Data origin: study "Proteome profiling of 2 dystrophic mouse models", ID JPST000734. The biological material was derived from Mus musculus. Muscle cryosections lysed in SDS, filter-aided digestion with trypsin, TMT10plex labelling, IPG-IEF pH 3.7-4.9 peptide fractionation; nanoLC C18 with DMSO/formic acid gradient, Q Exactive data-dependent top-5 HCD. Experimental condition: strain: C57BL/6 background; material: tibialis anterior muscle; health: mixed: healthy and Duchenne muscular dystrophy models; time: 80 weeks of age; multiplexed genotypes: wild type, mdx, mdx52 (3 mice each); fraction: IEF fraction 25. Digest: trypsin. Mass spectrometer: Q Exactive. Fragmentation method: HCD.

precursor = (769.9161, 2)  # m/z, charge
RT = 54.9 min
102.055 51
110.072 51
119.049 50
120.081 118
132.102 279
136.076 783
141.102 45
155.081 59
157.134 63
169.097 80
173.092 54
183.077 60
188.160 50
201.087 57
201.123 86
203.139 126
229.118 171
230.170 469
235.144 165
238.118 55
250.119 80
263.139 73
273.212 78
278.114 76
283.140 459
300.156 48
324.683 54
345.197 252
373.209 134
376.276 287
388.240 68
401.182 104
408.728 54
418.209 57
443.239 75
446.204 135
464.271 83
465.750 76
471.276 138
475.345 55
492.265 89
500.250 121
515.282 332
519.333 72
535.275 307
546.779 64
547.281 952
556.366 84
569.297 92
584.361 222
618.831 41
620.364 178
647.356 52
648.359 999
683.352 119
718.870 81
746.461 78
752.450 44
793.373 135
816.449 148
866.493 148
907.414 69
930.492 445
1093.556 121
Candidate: (+229.16)-DFWDNLE(+14.02)K(+229.16)
Chance of being right: 0.40
Could also be: anything else (0.60)
Interpreted peaks:
120.081	Imm-F
230.170	whole tag
345.197	b1
376.276	y1
464.271	a2
492.265	b2
515.282	y6-H2O^2+
519.333	y2
746.461	y4
793.373	b4
907.414	b5